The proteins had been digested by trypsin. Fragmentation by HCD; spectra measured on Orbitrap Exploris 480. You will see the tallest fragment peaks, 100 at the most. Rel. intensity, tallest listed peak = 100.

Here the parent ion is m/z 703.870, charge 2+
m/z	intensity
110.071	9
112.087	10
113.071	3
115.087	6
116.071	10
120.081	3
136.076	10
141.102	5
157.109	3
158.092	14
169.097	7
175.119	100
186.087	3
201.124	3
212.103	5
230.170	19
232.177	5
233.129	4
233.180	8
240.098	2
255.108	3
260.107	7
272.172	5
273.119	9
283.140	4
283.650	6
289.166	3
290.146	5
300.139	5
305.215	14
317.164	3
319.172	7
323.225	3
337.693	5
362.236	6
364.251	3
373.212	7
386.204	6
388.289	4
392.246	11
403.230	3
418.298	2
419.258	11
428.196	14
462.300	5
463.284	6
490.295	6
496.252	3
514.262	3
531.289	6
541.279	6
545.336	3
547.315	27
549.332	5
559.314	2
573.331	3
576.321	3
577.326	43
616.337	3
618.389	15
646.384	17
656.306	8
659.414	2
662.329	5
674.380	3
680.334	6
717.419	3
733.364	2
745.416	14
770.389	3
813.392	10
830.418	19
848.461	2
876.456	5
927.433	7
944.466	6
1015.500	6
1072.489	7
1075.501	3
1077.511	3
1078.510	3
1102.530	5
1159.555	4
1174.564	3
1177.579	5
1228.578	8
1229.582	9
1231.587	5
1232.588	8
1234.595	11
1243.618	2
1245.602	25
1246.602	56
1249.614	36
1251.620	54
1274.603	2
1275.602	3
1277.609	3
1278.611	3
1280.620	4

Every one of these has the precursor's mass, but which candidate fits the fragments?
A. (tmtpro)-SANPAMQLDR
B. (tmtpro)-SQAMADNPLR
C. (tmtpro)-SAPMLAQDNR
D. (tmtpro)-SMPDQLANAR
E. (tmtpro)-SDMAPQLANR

A, that is, (tmtpro)-SANPAMQLDR. The number of matched b and y ions is 15 for A, 3 for B, 6 for C, 3 for D and 4 for E.

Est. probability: 99%
Matched peaks:
imm R-17	112.087
y1-18	157.109
y1-17	158.092
y1	175.119
y2-17	273.119
ANP internal	283.140
y2	290.146
PAM internal	300.139
tag ion	305.215
a1	364.251
y3-17	386.204
b1	392.246
y3	403.230
PAMQ internal	428.196
b2	463.284
y4-17	514.262
y4	531.289
PAMQL internal	541.279
a3	549.332
b3-18	559.314
b3	577.326
a4	646.384
PAMQLD internal	656.306
y5	662.329
b4	674.380
a5	717.419
y6	733.364
b5	745.416
y7-17	813.392
y7	830.418
a6	848.461
b6	876.456
y8-17	927.433
y8	944.466
y9	1015.500